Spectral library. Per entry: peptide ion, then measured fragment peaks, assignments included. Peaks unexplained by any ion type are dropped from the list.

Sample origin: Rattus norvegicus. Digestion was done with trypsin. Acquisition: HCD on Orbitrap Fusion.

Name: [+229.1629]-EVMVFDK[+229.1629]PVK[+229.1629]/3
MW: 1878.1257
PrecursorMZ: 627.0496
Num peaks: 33
120.081 4 Imm-F
203.121 4 internal-VM-CO
230.170 100 whole tag
231.116 4 internal-VM
331.218 20 a1+
359.213 46 b1+
376.276 32 y1+
430.286 12 a2+
455.318 3 internal-K[+229.1629]P
458.281 32 b2+
465.331 53 y4++
473.292 2 internal-DK[+229.1629]
475.344 10 y2+
522.845 3 y5++
554.387 4 y3-H2O+
561.327 6 a3+
572.397 52 y3+
589.322 45 b3+
596.379 7 y6++
620.362 3 internal-FDK[+229.1629]
645.913 6 y7++
654.376 11 b7++
660.396 6 a4+
688.390 29 b4+
702.904 2 b8++
711.434 6 y8++
752.436 3 b9++
760.967 5 y9++
835.459 7 b5+
929.655 6 y4+
950.485 43 b6+
1044.683 4 y5+
1191.749 4 y6+
Chance of being right: 0.99

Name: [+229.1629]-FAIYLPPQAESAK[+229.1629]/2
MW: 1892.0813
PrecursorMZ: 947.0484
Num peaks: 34
120.081 4 Imm-F
136.076 6 Imm-Y
167.118 2 internal-PP-CO
195.113 2 internal-PP
226.119 7 internal-PQ
230.170 88 whole tag
249.160 4 internal-IY-CO
277.155 2 internal-IY
297.156 4 internal-PQA
323.172 10 internal-PPQ
348.191 2 internal-AIY
349.244 24 a1+
376.276 24 y1+
377.239 53 b1+
394.209 9 internal-PPQA
420.281 22 a2+
426.198 2 internal-PQAE
447.313 11 y2+
448.276 100 b2+
516.336 2 y3-H2O+
523.251 5 internal-PPQAE
533.365 17 a3+
534.345 16 y3+
561.360 75 b3+
663.388 9 y4+
696.428 16 a4+
724.423 42 b4+
734.424 11 y5+
809.513 3 a5+
837.507 8 b5+
845.460 3 y6-NH3+
959.535 16 y7+
1038.570 2 y8-H2O+
1056.587 25 y8+
Chance of being right: 0.99

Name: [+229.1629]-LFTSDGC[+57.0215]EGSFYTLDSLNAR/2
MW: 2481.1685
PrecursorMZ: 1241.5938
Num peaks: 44
120.081 13 Imm-F
133.043 2 Imm-C(cam)
136.076 8 Imm-Y
158.092 14 y1-NH3+
173.128 7 internal-SL-CO
175.119 18 y1+
186.087 5 internal-NA
187.144 4 internal-TL-CO
201.123 5 internal-SL
203.066 3 internal-SD
215.139 2 internal-TL
229.129 4 y2-NH3+
230.170 100 whole tag
246.156 5 y2+
247.108 4 internal-YT-H2O
256.093 2 internal-EGS-H2O
265.118 3 internal-YT
274.103 2 internal-EGS
290.081 2 internal-C[+57.0215]E
298.140 3 internal-LDS-H2O
315.259 38 a1+
316.150 4 internal-LDS
330.165 2 internal-TLD
343.172 16 y3-NH3+
343.254 40 b1+
347.103 5 internal-GC[+57.0215]E
360.200 3 y3+
462.328 8 a2+
473.283 3 y4+
490.323 22 b2+
542.304 6 y5-H2O+
543.287 3 y5-NH3+
560.315 47 y5+
563.376 5 a3+
591.371 8 b3+
658.315 3 y6-NH3+
788.426 3 y7+
793.430 12 b5+
850.453 8 b6+
982.486 2 a7+
1010.482 3 b7+
1139.529 2 b8+
1265.568 3 b10-H2O+
1343.659 3 y12+
Chance of being right: 0.99

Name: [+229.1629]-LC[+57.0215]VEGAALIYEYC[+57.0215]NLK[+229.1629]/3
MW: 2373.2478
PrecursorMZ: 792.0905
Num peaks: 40
133.043 4 Imm-C(cam)
136.075 39 Imm-Y
230.170 49 whole tag
249.159 6 internal-IY-CO
265.118 9 internal-YE-CO
275.081 5 internal-C[+57.0215]N
277.154 3 internal-IY
293.113 10 internal-YE
315.259 4 a1+
324.101 4 internal-YC[+57.0215]
343.254 10 b1+
376.276 55 y1+
406.197 2 internal-IYE
438.144 2 internal-YC[+57.0215]N
475.290 2 a2+
489.360 23 y2+
503.285 20 b2+
574.359 7 a3+
586.377 3 y3-NH3+
602.353 14 b3+
603.403 26 y3+
703.402 3 a4+
731.396 13 b4+
746.407 3 y4-NH3+
763.433 23 y4+
788.417 41 b5+
831.460 9 a6+
859.454 60 b6+
902.496 7 a7+
909.469 3 y5-NH3+
926.496 17 y5+
930.492 100 b7+
1015.580 5 a8+
1037.529 2 y6-H2O+
1038.519 3 y6-NH3+
1043.576 44 b8+
1055.539 8 y6+
1156.660 9 b9+
1218.602 9 y7+
1319.719 2 b10+
Chance of being right: 0.99